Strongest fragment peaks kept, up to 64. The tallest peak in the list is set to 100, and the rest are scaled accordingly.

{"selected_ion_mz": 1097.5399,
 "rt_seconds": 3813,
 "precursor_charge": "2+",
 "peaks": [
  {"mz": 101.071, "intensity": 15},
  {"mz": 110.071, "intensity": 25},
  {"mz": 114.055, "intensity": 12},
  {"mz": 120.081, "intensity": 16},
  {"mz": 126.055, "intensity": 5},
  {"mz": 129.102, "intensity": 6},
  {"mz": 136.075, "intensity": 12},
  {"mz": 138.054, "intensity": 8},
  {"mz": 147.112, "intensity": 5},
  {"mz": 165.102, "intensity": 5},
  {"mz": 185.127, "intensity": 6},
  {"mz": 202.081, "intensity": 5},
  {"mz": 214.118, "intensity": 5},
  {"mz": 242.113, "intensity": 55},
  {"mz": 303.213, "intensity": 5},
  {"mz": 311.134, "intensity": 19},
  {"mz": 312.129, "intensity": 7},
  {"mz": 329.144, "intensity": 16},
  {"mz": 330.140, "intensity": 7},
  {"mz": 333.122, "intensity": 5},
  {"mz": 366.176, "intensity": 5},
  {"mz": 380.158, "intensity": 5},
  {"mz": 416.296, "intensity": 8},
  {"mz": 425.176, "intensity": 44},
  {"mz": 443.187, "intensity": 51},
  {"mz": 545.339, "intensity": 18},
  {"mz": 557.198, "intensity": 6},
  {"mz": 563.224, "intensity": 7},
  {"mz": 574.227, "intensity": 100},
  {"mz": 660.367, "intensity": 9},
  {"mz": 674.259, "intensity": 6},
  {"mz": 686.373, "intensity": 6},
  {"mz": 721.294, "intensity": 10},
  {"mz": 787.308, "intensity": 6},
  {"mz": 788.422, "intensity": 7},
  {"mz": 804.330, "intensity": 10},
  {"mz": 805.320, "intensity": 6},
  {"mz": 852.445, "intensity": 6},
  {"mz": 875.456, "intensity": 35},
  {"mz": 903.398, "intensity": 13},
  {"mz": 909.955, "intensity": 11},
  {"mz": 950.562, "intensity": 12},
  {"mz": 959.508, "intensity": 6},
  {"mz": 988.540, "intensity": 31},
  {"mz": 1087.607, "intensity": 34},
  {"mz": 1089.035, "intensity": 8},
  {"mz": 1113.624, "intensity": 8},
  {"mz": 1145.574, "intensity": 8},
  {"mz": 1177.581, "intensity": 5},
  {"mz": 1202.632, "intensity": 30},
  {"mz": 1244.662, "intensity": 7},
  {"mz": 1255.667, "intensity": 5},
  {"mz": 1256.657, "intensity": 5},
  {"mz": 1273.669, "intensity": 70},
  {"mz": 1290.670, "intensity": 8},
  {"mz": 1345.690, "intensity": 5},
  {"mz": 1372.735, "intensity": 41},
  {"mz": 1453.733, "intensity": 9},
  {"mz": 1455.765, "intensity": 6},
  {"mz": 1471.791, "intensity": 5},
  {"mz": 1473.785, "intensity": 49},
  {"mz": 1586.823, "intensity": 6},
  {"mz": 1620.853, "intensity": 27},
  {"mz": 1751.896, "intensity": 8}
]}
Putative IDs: {"[Acetyl]-AQSNMFTVADVLSQDELRK": 0.99}
Formula: C93H152N26O33S
Calculated mass: 2193.0736 Da
Error: -3.8 ppm
Matched intensity: 80%
Protein match: Centriole and centriolar satellite protein OFD1 (OFD1, O75665)
Protein positions: 3-21
Protein's organism: Homo sapiens
Precursor neutral mass: 2193.065 Da
Order not shown by the fragments: none
Identified fragments:
147.112,y1
303.213,y2
416.296,y3
545.339,y4
660.367,y5
788.422,y6
875.456,y7
988.540,y8
1087.607,y9
1202.632,y10
1273.669,y11
1372.735,y12
1473.785,y13
1620.853,y14
1751.896,y15
114.055,b1
242.113,b2
329.144,b3
443.187,b4
574.227,b5
721.294,b6
129.102,y1-18
1255.667,y11-18
1455.765,y13-18
311.134,b3-18
425.176,b4-18
557.198,b5-17
804.330,b7-18
805.320,b7-17
903.398,b8-18
214.118,a2
1089.035,parent-17^2
202.081,internal SN
312.129,internal QSN-18
330.140,internal QSN
333.122,internal SNM
101.071,immonium Q
120.081,immonium F

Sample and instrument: Species: Homo sapiens. Fragmented using HCD.